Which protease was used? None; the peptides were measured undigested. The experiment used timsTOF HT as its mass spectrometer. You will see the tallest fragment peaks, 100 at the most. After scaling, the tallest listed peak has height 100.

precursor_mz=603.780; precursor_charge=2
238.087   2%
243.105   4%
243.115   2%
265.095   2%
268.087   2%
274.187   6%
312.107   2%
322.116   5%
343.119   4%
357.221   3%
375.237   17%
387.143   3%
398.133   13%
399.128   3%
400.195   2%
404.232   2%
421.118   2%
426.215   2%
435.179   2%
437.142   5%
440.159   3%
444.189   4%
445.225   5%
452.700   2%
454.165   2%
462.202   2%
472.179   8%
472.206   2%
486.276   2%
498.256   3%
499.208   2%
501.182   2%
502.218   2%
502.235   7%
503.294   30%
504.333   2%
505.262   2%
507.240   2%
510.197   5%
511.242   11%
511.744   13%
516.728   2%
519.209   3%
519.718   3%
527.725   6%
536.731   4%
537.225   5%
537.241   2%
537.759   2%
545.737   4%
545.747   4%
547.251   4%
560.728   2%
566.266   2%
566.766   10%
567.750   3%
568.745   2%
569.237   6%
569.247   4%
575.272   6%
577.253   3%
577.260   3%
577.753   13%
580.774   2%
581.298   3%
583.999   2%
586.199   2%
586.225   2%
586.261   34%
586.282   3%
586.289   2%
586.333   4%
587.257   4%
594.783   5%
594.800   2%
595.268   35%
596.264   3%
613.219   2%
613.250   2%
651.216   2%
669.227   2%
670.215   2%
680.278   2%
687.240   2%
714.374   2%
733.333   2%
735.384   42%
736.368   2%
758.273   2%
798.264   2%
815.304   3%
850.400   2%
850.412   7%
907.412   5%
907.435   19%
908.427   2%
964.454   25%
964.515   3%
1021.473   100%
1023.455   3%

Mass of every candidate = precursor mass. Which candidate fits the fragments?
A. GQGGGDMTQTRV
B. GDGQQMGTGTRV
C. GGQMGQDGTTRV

Candidate A, GQGGGDMTQTRV. The counts of b and y ions that match are 12 for A, 3 for B and 5 for C.

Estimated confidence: 0.99
Fragment ions:
mz,ion
1021.473,y(10)
735.384,y(6)
595.268,prec-NH3++
503.294,y(4)
964.454,y(9)
907.435,y(8)
375.237,y(3)
511.744,y(10)++ isotope
511.242,y(10)++
566.766,y(11)-NH3++
472.179,b(6)
502.235,y(10)-H2O++
850.412,y(7)
575.272,y(11)++
274.187,y(2)
594.783,prec-H2O++
243.105,b(3)
536.731,b(11)-NH3++
586.333,y(5)-H2O
815.304,b(9)-NH3
357.221,y(3)-H2O
454.165,b(6)-H2O
687.240,b(8)-NH3
566.266,y(11)-H2O++
586.199,b(7)-NH3
486.276,y(4)-NH3
462.202,int(MTQT)